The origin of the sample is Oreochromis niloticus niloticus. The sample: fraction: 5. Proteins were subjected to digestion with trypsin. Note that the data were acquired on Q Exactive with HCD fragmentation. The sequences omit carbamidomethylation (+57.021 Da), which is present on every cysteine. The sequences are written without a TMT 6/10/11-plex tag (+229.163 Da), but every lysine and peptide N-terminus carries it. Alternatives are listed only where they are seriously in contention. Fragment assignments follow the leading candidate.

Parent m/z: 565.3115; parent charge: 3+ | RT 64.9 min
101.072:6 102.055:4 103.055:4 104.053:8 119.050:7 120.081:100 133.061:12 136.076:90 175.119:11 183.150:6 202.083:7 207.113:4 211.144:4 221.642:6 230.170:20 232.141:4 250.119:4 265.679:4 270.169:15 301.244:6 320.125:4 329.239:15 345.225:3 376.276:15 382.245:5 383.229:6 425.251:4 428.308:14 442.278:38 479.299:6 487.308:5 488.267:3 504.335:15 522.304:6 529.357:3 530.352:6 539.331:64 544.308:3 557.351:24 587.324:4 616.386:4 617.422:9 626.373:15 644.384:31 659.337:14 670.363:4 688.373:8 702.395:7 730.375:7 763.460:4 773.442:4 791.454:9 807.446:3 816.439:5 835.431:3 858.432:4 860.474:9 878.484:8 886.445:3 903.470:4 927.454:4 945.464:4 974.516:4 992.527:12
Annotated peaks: 175.119 (y1 +R), 232.141 (y2 +G), 345.225 (y3 +L), 442.278 (y4 +P), 221.642 (y4^2), 539.331 (y5 +P), 270.169 (y5^2), 702.395 (y6 +Y), 816.439 (y7 +N), 903.470 (y8 +S), 329.239 (b1 +V), 428.308 (b2 +V), 557.351 (b3 +E), 644.384 (b4 +S), 791.454 (b5 +F), 878.484 (b6 +S), 992.527 (b7 +N), 425.251 (y4-NH3), 522.304 (y5-NH3), 886.445 (y8-NH3), 626.373 (b4-H2O), 773.442 (b5-H2O), 860.474 (b6-H2O), 974.516 (b7-H2O), 301.244 (a1), 529.357 (a3), 616.386 (a4), 763.460 (a5), 183.150 (int(PL-CO)), 202.083 (int(SN)), 211.144 (int(PL)), 102.055 (imm. E), 120.081 (imm. F), 136.076 (imm. Y), 230.170 (cleaved tag)
First choice: VVESFSNYPPLGR
How sure: near certain, 99%
Runners-up: none found
Modified residues: only the fixed ones
Elemental formula: C75[13C]4H121N18[15N]O22
Theoretical neutral mass: 1692.9038 Da
Error: +5.2 ppm
Intensity explained: 76%
Peptide ends: one end was not made by the enzyme
Stretches of unproven order: none